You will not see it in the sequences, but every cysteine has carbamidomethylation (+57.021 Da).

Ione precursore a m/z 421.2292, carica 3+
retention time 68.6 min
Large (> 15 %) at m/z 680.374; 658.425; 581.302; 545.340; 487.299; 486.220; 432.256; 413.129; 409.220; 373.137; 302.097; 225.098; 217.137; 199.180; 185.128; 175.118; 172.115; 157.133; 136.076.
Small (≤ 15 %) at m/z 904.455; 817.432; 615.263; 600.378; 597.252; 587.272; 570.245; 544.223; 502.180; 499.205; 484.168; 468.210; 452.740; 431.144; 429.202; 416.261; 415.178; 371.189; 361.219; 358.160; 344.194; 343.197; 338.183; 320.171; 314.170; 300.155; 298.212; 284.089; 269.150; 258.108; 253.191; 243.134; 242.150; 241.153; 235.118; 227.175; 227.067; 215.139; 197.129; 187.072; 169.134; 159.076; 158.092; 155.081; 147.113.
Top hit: MLLSHVTGFTR
Est. probability: 99%
Elemental formula: C56H92N16O15S
Monoisotopic mass: 1260.6649 Da
Mass error: +0.7 ppm
Matched intensity: 16%
Bond coverage: 5 of 10
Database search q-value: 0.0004
Observed mass: 1260.666 Da
Residues whose order the peaks leave open: M1-L3, T7-T10
Fragment matches: {"158.092": "y1-NH3", "175.118": "y1", "217.137": "a2", "409.220": "y7(2+)", "452.740": "y8(2+)", "581.302": "y5", "680.374": "y6", "817.432": "y7", "904.455": "y8"}

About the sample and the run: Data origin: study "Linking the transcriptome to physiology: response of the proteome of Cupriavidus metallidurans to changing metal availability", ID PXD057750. This one is from Cupriavidus metallidurans CH34. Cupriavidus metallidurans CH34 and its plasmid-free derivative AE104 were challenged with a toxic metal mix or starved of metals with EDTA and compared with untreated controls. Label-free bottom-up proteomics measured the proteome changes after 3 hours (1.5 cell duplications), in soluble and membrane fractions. Conditions of this sample: medium: Tris-buffered mineral salt medium with sodium gluconate. Protease used: trypsin. The instrument in this experiment was Orbitrap Exploris 480; ions were fragmented by HCD.